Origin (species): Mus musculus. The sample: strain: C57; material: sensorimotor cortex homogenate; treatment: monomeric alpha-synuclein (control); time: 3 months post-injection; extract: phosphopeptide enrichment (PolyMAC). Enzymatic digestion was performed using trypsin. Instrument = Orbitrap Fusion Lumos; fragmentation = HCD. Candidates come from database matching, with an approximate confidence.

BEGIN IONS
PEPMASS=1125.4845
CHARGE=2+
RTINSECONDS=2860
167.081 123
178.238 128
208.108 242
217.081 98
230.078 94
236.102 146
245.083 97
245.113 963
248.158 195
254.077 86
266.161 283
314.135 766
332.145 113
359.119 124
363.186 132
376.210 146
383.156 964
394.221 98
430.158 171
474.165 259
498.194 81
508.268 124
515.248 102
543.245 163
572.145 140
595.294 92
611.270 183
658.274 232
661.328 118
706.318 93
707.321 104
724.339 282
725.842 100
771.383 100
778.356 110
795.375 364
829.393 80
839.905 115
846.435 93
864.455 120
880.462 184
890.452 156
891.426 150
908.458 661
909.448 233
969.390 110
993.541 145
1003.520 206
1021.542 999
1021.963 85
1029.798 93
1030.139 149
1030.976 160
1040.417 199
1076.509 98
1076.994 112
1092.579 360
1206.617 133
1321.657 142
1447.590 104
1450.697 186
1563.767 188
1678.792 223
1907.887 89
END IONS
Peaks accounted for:
245.11: y2
572.15: y4
266.16: b2
394.22: b3
508.27: b4
595.29: b5
724.34: b6
795.38: b7
908.46: b8
1021.54: b9
1092.58: b10
1206.62: b11
1321.66: b12
661.33: b12^2
1450.70: b13
725.84: b13^2
1563.77: b14
1678.79: b15
839.91: b15^2
314.14: y3-H3PO4
474.17: y4-H3PO4
376.21: b3-H2O
706.32: b6-H2O
707.32: b6-NH3
778.36: b7-NH3
890.45: b8-H2O
891.43: b8-NH3
1003.52: b9-H2O
880.46: a8
993.54: a9
217.08: internal-SE
230.08: internal-ND
359.12: internal-NDE
430.16: internal-ANDE
Best hit: HKQNSEALIANDELDC(cam)S(ph)PE, probability 0.90
Formula: C88H141N26O39PS
Cleavages seen: 15 of 18
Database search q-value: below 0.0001
Species: Mus musculus
Order not shown by the fragments: H1-K2, C16-S17, P18-E19